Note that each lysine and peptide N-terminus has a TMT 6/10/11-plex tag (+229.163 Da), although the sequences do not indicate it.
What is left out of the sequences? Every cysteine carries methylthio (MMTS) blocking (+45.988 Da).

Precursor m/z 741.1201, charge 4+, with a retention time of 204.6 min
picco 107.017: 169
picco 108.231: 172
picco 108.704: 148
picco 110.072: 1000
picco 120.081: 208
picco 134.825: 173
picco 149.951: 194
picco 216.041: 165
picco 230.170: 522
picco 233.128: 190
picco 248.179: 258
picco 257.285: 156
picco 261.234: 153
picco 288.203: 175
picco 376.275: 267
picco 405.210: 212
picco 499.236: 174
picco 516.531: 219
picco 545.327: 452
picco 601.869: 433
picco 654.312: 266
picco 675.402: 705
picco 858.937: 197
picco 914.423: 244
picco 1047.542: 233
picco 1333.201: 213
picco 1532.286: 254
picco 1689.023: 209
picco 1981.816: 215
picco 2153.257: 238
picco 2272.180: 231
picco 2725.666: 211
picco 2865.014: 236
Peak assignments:
110.072	imm H
120.081	imm F
230.170	cleaved tag
376.275	y(1)
545.327	b(6)++
601.869	b(7)++
654.312	y(3)
675.402	b(8)++
914.423	y(5)
Top candidate: KPFGNSLFHMEDGEPYCEK
Confidence in the match: strong
Lower-ranked matches: n/a
Modifications: only the fixed ones; Elemental formula: C124[13C]12H204N27[15N]3O37S3; Bonds covered: 6 of 18; From protein: LIM domain binding 3 (LDB3, A0A5F9D453); Protein positions: 682-700; Species: Oryctolagus cuniculus; Neutral mass: 2960.451 Da

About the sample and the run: Taxon: Oryctolagus cuniculus. The sample: strain: New Zealand White; material: left ventricular myocardium; tmt channels: daunorubicin-treated and saline control, 3 animals each. Enzymatic digestion was performed using trypsin. Peptides were fragmented with HCD and the spectra were recorded on Q Exactive.